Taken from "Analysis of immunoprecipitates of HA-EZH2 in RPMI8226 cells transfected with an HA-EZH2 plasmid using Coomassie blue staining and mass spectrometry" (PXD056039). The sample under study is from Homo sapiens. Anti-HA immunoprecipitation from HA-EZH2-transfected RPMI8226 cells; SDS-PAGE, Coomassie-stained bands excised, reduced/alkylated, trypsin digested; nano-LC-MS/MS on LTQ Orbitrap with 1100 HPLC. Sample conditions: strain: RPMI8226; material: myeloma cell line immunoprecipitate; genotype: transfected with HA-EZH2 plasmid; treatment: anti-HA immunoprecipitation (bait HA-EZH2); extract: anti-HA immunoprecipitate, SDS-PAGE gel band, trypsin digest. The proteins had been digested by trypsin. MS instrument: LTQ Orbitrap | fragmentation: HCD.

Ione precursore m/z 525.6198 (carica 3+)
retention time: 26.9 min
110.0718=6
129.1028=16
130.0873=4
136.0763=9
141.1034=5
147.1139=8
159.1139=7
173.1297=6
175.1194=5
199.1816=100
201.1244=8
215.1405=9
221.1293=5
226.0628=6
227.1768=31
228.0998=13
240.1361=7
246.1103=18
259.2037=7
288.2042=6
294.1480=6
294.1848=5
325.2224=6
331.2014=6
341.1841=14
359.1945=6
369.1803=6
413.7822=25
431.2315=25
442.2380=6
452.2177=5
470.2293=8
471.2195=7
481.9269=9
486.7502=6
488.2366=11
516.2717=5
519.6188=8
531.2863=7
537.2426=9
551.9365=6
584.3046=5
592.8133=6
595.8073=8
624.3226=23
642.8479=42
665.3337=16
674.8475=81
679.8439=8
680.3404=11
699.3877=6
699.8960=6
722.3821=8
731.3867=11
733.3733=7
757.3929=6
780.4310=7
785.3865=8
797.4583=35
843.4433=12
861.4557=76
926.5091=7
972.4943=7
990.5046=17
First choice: LLTGSLEPVKENM(+15.99)K
Match probability: 0.99
PTMs: oxidation on M13; Elemental formula: C68H119N17O23S; Precursor mass error: -0.6 ppm; Share of listed intensity explained: 70%; Bonds covered: 10 of 13; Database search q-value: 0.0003; From protein: Transcription termination factor 3, mitochondrial (MTERF3, Q96E29); Protein's organism: Homo sapiens; Order taken from the database: S5-L6, P8-V9, E11-N12
Peak annotations: 129.10: y1-H2O, 130.09: y1-NH3, 147.11: y1, 173.13: int. SL-CO, 199.18: a2, 201.12: int. SL, 215.14: int. LT, 227.18: b2, 228.10: int. TGS-H2O, 246.11: int. TGS, 294.15: y2, 359.19: int. LTGS, 431.23: y7²⁺, 486.75: y8-H2O²⁺, 519.62: precursor-H2O³⁺, 537.24: y4, 595.81: y10²⁺, 624.32: y11²⁺, 642.85: y12-CH4SO²⁺, 665.33: y5, 674.85: y12²⁺, 699.39: y13-CH4SO²⁺, 722.38: y13-H2O²⁺, 731.39: y13²⁺, 797.46: y7-CH4SO, 843.44: y7-H2O, 861.46: y7, 972.49: y8-H2O, 990.50: y8